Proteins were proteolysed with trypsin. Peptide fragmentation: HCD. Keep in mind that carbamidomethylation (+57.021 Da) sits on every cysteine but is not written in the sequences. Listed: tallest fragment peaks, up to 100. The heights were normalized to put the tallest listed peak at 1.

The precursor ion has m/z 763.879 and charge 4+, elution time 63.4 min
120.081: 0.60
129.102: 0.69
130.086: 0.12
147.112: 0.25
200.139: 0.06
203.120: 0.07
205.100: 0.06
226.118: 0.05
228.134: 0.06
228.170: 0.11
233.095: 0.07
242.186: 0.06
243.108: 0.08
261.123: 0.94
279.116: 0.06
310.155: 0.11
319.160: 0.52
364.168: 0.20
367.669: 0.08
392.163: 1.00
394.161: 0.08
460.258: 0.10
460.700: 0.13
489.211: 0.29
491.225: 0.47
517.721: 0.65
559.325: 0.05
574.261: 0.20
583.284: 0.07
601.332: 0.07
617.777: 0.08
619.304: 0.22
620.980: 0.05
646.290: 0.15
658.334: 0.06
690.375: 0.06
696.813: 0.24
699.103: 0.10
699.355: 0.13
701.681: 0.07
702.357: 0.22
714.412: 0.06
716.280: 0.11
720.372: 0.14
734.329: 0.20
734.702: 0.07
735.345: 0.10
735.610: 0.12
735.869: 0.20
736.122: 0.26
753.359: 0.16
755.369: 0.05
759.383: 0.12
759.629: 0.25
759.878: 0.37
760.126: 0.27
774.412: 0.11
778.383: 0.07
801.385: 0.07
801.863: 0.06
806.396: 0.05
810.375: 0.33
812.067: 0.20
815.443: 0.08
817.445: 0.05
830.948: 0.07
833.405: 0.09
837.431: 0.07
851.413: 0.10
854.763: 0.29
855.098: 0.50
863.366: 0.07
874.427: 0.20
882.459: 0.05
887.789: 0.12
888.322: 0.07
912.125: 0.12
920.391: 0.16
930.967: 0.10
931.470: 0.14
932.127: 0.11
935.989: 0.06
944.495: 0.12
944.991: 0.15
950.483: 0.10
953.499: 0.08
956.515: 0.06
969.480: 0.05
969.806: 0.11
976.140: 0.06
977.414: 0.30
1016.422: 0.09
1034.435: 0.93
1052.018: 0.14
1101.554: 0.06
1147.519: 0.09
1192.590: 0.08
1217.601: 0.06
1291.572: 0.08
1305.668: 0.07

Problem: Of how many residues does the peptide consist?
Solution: A total of 30 residues.

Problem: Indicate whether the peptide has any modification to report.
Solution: Reportable modification: yes; acetylation on the N-terminus.

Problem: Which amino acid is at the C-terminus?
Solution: Lysine, i.e. K.

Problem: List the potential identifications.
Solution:
1. [+42.0106]-AFMVKTMVGGQLKNLTGSLGGGEDKGDGDK: secure, 99%

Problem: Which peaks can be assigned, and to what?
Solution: 120.081 -> imm. F, 129.102 -> y1-H2O, 130.086 -> y1-NH3, 147.112 -> y1, 200.139 -> NL-CO internal, 205.100 -> TM-CO internal, 228.134 -> NL internal, 228.170 -> VK internal, 233.095 -> TM internal, 242.186 -> LK internal, 243.108 -> GGQ internal, 261.123 -> b2, 279.116 -> FM internal, 310.155 -> y6 2+, 319.160 -> y3, 364.168 -> a3, 367.669 -> y7 2+, 392.163 -> b3, 460.258 -> MVKT internal, 460.700 -> y9 2+, 489.211 -> y10 2+, 491.225 -> b4, 517.721 -> y11 2+, 574.261 -> y12 2+, 583.284 -> y18 3+, 617.777 -> y13 2+, 619.304 -> y6, 620.980 -> y19 3+, 646.290 -> y14 2+, 696.813 -> y15 2+, 701.681 -> y22 3+, 702.357 -> b6-H2O, 720.372 -> b6, 734.329 -> y7, 734.702 -> y23 3+, 753.359 -> y16 2+, 759.383 -> precursor-H2O 4+, 759.629 -> precursor-NH3 4+, 759.878 -> precursor-NH3 4+ isotope, 760.126 -> precursor-NH3 4+ 2nd isotope, 774.412 -> b14 2+, 778.383 -> y24 3+, 801.863 -> y17-NH3 2+, 810.375 -> y17 2+, 812.067 -> b24 3+, 830.948 -> b15 2+, 833.405 -> b7-H2O, 851.413 -> b7, 854.763 -> b25 3+, 855.098 -> b25 3+ isotope, 863.366 -> y8, 874.427 -> y18 2+, 887.789 -> y27 3+, 912.125 -> b27 3+, 920.391 -> y9, 930.967 -> y19 2+, 931.470 -> y28 3+, 944.495 -> b18-H2O 2+, 944.991 -> b18-NH3 2+, 950.483 -> b8, 953.499 -> b18 2+, 969.480 -> b29 3+, 969.806 -> b29 3+ isotope, 977.414 -> y10, 1016.422 -> y11-H2O, 1034.435 -> y11, 1052.018 -> y22 2+, 1101.554 -> y23 2+, 1147.519 -> y12, 1192.590 -> b11, 1217.601 -> b24 2+, 1291.572 -> y14, 1305.668 -> b12

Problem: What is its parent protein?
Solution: Complexin-3 (CPLX3, Q8WVH0), residues 2 to 31.